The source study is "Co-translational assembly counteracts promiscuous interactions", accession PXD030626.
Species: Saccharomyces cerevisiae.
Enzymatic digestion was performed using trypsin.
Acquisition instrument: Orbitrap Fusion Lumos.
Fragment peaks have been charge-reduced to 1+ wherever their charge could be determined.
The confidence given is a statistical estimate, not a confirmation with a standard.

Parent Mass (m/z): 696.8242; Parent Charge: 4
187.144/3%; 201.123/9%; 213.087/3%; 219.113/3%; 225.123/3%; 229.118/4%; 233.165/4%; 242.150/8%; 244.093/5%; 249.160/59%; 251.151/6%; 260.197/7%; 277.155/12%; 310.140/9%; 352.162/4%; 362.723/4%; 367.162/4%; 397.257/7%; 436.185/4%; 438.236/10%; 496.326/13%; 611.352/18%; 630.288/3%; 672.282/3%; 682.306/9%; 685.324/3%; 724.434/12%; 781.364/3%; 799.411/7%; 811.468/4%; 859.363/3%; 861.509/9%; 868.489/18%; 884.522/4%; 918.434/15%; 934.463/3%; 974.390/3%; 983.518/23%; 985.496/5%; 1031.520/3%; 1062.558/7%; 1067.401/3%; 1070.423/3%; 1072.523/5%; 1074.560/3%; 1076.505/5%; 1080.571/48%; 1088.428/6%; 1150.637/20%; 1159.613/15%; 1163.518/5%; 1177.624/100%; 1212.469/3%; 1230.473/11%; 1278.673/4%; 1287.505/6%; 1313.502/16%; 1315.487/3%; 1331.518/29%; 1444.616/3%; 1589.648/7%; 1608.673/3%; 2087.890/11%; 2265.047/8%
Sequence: YLGGENDNDLDHYTPPDGSLDVHLK [high]
Molecular formula: C121H178N32O44
Monoisotopic mass: 2783.2675 Da
Explained intensity: 64%
Bond coverage: 14 of 24
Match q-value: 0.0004
Protein's organism: Saccharomyces cerevisiae
Explained peaks: [(1177.624, "y11"), (249.160, "a2"), (1080.571, "y10"), (983.518, "y9"), (611.352, "y5"), (868.489, "y8"), (1159.613, "y11-H2O"), (496.326, "y4"), (277.155, "b2"), (724.434, "y6"), (201.123, "internal-SL"), (310.140, "internal-PPD"), (242.150, "y6^3+"), (2265.047, "y20"), (1062.558, "y10-H2O"), (397.257, "y3"), (1589.648, "b14-H2O"), (260.197, "y2"), (251.151, "internal-HL"), (244.093, "internal-EN"), (1278.673, "y12"), (352.162, "internal-DVH"), (229.118, "internal-DL"), (811.468, "y7"), (367.162, "internal-PPDG"), (362.723, "y6^2+"), (672.282, "b12^2+"), (213.087, "internal-PD")]